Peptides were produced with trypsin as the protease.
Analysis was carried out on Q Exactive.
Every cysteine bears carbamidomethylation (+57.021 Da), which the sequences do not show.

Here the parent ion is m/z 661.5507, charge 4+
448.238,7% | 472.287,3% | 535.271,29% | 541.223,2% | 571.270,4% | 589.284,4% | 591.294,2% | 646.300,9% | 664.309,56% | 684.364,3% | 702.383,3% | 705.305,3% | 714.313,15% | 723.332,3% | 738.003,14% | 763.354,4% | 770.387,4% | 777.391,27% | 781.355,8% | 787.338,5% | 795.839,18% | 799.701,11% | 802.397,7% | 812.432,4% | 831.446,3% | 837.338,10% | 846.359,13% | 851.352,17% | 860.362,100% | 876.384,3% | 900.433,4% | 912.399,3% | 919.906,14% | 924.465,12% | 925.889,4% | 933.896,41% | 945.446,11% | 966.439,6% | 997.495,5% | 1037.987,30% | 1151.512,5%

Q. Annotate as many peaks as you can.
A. 448.238 y3, 535.271 y4, 664.309 y5, 777.391 y6, 924.465 y7, 945.446 y15++, 1037.987 y17++, 738.003 y18+++, 799.701 y20+++, 714.313 b13++, 795.839 b14++, 860.362 b15++, 933.896 b16++, 646.300 y5-H2O, 705.305 b13-H2O++, 787.338 b14-NH3++, 851.352 b15-H2O++

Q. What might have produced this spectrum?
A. DMANHGQSGERPFYEFLESCLR - 99%